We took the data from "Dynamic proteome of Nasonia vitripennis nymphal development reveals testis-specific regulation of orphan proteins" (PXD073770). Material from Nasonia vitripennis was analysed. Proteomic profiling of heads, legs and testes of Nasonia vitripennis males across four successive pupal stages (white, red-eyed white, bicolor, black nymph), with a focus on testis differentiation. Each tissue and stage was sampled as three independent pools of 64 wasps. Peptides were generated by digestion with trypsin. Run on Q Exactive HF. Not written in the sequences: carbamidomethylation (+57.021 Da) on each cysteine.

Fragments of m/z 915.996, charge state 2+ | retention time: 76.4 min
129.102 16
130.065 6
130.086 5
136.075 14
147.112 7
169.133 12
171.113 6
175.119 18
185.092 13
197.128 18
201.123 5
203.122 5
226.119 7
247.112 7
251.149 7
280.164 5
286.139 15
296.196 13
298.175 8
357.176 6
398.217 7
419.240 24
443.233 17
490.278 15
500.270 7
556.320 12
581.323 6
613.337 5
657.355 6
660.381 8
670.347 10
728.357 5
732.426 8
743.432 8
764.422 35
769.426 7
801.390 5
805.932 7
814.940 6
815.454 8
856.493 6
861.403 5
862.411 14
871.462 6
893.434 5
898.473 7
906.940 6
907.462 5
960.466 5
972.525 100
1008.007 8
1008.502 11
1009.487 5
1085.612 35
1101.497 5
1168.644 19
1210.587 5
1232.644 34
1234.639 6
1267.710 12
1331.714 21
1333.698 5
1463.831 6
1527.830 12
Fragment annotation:
175.119: y(1) +R
419.240: y(3) +PF
490.278: y(4) +A
660.381: y(6) +GI
972.525: y(10)
1085.612: y(11) +I
1232.644: y(12) +M[+15.9949]
1331.714: y(13) +V
1527.830: y(15) +PV
764.422: y(15)(2+)
814.940: y(16)(2+) +T
500.270: b(5)
1168.644: y(12)-CH4SO
1267.710: y(13)-CH4SO
657.355: y(13)-H2O(2+)
1463.831: y(15)-CH4SO
732.426: y(15)-CH4SO(2+)
805.932: y(16)-H2O(2+)
185.092: b(2)-H2O
286.139: b(3)-H2O
581.323: b(6)-H2O
728.357: b(7)-H2O
898.473: b(9)-H2O
169.133: internal-PV-CO
171.113: internal-IG
197.128: internal-PV
247.112: internal-VM[+15.9949]
280.164: internal-TPV-H2O
296.196: internal-PVV
298.175: internal-TPV
443.233: internal-PVVM[+15.9949]
613.337: internal-PVVM[+15.9949]IG
Leading candidate: TTTPVVM[+15.9949]IGPGTGIAPFR
Match confidence: 0.99
Alternatives: -
PTMs: oxidation on M7
Elemental formula: C82H135N21O24S
Theoretical neutral mass: 1829.9710 Da
Backbone bonds with an ion: 10 of 17
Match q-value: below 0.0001
Precursor neutral mass: 1829.977 Da
Order not fixed by the main ion series: P4-V5, G9-T12, G13-I14, P16-F17